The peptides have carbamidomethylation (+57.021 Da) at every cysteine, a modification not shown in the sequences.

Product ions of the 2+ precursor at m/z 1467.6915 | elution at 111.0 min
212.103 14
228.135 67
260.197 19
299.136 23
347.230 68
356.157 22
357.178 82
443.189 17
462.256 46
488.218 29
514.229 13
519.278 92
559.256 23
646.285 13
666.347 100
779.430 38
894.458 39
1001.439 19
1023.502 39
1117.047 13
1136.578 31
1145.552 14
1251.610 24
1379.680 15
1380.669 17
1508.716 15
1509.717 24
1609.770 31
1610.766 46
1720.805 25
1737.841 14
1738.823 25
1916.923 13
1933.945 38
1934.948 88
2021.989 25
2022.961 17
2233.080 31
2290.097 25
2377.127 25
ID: NIEMASGPNSPVQTEQDIEDIFGDSLK [high]
Chemical formula: C124H196N32O48S | Calculated mass: 2933.3600 Da | Matched intensity: 75% | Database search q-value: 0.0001 | Organism: Bombyx mori | Measured neutral mass: 2933.368 Da | Residues whose order the peaks leave open: N1-I2, G7-S10, P11-Q13, L26-K27
Annotated peaks:
666.347 → y6+
519.278 → y5+
357.178 → b3+
347.230 → y3+
228.135 → b2+
1610.766 → y14+ isotope
462.256 → y4+
894.458 → y8+
1023.502 → y9+
1933.945 → y17+
779.430 → y7+
1136.578 → y10+
1609.770 → y14+
488.218 → b4+
1720.805 → y15-NH3+
1509.717 → y13+ isotope
1251.610 → y11+
559.256 → b5+
299.136 → internal PNS
356.157 → internal SGPN
260.197 → y2+
1001.439 → b10+
1508.716 → y13+
1379.680 → y12+
212.103 → internal PN
1916.923 → y17-NH3+
646.285 → b6+

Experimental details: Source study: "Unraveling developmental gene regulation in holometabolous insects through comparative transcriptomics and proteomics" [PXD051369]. Taxon: Bombyx mori. Sample conditions: material: whole animal; time: egg, freshly laid (white); stage: egg. Protease for the digest: trypsin. Run on Orbitrap Exploris 480, fragmented with HCD.